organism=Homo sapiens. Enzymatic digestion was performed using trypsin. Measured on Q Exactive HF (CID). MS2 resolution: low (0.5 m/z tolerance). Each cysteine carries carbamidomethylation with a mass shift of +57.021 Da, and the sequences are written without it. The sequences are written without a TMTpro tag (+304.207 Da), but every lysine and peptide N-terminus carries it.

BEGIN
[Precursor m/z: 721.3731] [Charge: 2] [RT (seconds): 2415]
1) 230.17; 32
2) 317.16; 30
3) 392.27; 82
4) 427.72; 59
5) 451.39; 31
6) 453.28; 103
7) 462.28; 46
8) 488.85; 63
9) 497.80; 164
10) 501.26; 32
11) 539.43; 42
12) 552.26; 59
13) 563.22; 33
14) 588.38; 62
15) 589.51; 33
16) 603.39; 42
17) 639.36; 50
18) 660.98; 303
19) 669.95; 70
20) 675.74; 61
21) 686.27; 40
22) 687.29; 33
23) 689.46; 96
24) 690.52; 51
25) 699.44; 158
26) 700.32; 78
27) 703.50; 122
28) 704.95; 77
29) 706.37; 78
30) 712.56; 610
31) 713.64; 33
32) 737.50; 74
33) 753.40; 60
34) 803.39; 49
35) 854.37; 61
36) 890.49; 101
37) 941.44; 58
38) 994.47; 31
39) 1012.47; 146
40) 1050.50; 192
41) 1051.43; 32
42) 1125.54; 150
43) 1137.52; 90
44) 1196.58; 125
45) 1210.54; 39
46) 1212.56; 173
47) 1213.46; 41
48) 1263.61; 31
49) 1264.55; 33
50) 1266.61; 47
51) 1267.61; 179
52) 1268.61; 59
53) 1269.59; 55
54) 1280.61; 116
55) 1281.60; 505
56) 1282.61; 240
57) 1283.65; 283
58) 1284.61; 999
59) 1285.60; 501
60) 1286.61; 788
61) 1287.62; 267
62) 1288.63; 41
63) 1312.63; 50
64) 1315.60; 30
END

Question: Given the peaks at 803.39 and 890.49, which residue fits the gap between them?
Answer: Observed 87.10, residue mass 87.03, matched to serine (S).

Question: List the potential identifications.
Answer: SCSNTSALAAR (confidence 99%)

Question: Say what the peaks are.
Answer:
* 317.16 = y3
* 501.26 = y5
* 588.38 = y6
* 689.46 = y7
* 803.39 = y8
* 890.49 = y9
* 1050.50 = y10
* 392.27 = b1
* 552.26 = b2
* 639.36 = b3
* 753.40 = b4
* 854.37 = b5
* 941.44 = b6
* 1012.47 = b7
* 1125.54 = b8
* 1196.58 = b9
* 1267.61 = b10
* 994.47 = b7-18
* 712.56 = p-18^2+
* 690.52 = y7 iso1
* 1051.43 = y10 iso1
* 1268.61 = b10 iso1